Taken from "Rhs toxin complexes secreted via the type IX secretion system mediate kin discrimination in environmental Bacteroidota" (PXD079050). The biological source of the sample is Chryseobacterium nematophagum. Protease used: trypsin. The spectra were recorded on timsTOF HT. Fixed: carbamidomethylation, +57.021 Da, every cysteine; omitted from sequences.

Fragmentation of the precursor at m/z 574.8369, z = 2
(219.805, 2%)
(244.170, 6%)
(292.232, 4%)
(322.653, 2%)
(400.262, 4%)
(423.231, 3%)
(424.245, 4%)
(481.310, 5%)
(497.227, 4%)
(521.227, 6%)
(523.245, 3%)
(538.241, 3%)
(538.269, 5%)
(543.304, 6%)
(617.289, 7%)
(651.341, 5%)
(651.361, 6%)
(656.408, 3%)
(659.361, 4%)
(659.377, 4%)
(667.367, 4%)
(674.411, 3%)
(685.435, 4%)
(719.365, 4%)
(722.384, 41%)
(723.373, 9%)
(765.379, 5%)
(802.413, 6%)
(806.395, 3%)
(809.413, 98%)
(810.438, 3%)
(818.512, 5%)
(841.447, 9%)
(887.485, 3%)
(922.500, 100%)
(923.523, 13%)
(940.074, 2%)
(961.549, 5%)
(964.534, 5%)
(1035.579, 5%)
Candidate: ILLSALDTFR (secure, 99%)
Modifications: none
Chemical formula: C53H89N13O15
Theoretical neutral mass: 1147.6601 Da
Bonds covered: 7 of 9
Order not fixed by the main ion series: T8-R10
Marked peaks:
m/z 423.231: y3
m/z 538.269: y4
m/z 651.341: y5
m/z 722.384: y6
m/z 809.413: y7
m/z 922.500: y8
m/z 1035.579: y9
m/z 521.227: y4-17